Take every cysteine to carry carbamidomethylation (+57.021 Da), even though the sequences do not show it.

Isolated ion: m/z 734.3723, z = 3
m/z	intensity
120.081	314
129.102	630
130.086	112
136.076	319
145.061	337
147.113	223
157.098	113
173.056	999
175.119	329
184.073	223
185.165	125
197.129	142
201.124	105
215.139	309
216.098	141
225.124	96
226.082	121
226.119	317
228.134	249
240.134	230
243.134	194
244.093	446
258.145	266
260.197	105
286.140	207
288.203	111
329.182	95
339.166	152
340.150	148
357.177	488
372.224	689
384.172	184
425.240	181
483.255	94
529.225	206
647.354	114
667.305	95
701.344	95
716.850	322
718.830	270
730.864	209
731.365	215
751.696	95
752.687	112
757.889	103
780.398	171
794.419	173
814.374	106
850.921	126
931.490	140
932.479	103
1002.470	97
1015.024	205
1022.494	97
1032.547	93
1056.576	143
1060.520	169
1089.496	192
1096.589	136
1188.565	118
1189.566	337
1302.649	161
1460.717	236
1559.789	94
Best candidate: (carb)-ELNELVSAIEEHFFQPQK [0.99]
Elemental formula: C99H149N25O32
Share of listed intensity explained: 64%
Cleavages seen: 12 of 17
Species: Homo sapiens
Measured neutral mass: 2200.095 Da
Peak assignments: 147.11: y1+, 372.22: y3+, 647.35: y5+, 794.42: y6+, 1060.52: y8+, 1189.57: y9+, 1302.65: y10+, 1460.72: y12+, 730.86: y12++, 1559.79: y13+, 780.40: y13++, 1015.02: y17++, 173.06: b1+, 286.14: b2+, 529.23: b4+, 129.10: y1-H2O+, 130.09: y1-NH3+, 483.26: y4-NH3+, 145.06: a1+, 258.15: a2+, 215.14: int EL-CO, 216.10: int NE-CO, 225.12: int EL-H2O, 226.08: int NE-H2O, 226.12: int QP, 228.13: int LN, 243.13: int EL, 244.09: int NE, 339.17: int LNE-H2O, 357.18: int LNE, 120.08: immonium F, 731.37: y12++ iso1

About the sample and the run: Biological source: Homo sapiens. Conditions of this sample: clinical group: histologically normal; time: adult; material: natural killer cells; extract: basic reversed-phase peptide fractionation; method: basic reversed-phase fractionation, LTQ Orbitrap Elite; fraction: 14. The digesting enzyme was trypsin. The fragmentation method was HCD.